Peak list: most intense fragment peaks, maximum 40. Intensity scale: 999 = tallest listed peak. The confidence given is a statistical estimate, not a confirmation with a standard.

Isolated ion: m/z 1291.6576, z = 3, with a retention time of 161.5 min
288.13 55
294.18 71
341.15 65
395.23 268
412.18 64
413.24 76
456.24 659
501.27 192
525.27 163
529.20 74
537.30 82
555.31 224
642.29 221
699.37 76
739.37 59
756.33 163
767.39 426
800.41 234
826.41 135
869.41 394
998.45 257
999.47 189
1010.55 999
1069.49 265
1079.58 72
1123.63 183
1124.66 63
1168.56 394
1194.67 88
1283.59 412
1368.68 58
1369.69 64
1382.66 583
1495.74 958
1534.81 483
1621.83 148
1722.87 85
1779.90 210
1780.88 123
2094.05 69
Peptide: FDHEINIEAVDVIPTITWGTSPQDALPITGSVPDPK
Est. probability: 0.99
Modified residues: none
Molecular formula: C175H270N42O57
Calculated mass: 3871.9520 Da
Precursor error: -0.3 ppm
Explained intensity: 82%
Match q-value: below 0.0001
Taxon: Saccharomyces cerevisiae
Measured neutral mass: 3871.951 Da
What each peak is:
internal TW	288.13
internal PQD	341.15
internal PQDA	412.18
internal IEAV	413.24
y4	456.24
internal PQDAL	525.27
b4	529.20
y5-H2O	537.30
y5	555.31
b5	642.29
y7	699.37
b13-H2O++	739.37
b6	756.33
y8	800.41
b7	869.41
b8	998.45
y10	1010.55
b9	1069.49
y11	1123.63
b10	1168.56
y12	1194.67
b11	1283.59
b12	1382.66
b13	1495.74
y15	1534.81
y16	1621.83
y17	1722.87
y18	1779.90
b18	2094.05

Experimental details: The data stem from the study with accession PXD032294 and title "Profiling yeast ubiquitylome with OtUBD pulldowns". This sample is of Saccharomyces cerevisiae origin. Protein digestion was performed with trypsin. Which instrument? Q Exactive.